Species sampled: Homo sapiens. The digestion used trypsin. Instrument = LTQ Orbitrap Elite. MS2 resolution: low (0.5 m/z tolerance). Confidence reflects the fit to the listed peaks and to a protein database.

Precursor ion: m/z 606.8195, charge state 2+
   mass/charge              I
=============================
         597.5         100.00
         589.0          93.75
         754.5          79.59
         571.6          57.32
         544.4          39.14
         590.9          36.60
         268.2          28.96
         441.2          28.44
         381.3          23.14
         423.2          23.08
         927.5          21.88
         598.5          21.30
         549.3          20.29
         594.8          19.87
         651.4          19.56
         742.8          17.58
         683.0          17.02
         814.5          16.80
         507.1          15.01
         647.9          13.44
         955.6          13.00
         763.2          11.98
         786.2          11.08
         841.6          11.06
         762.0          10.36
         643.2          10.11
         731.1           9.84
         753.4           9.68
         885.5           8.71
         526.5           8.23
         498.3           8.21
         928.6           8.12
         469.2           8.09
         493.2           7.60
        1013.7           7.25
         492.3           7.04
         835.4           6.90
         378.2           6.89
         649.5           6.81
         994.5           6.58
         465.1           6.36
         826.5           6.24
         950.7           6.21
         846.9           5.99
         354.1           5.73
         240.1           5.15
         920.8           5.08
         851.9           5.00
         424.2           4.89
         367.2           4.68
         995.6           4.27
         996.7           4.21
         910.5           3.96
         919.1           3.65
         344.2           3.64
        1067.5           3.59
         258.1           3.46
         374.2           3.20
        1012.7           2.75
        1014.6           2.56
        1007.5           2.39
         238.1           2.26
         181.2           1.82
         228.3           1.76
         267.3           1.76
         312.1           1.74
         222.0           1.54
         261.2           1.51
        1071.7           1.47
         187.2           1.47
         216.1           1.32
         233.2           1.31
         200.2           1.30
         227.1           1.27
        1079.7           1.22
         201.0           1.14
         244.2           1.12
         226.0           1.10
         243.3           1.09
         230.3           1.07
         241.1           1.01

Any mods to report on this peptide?
Yes, this peptide has a heavy SILAC label on R10.

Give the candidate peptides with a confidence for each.
EQNSPIYISR(+6.02) [confident, 99%]

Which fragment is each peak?
181.2 = y1 | 240.1 = b2-H2O | 258.1 = b2 | 268.2 = y2 | 344.2 = a3 | 354.1 = b3-H2O | 381.3 = y3 | 441.2 = b4-H2O | 544.4 = y4 | 597.5 = precursor-H2O²⁺ | 651.4 = b6-H2O | 754.5 = y6 | 814.5 = b7-H2O | 841.6 = y7 | 927.5 = b8-H2O | 928.6 = b8-H2O 13C | 955.6 = y8

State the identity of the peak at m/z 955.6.
m/z 955.6 corresponds to y8, i.e. the last 8 residues (NSPIYISR), charge 1+.

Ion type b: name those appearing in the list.
b2.

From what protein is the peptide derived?
Protein lin-7 homolog A (LIN7A, O14910), residues 127 to 136; number of other genes with the same peptide: 2.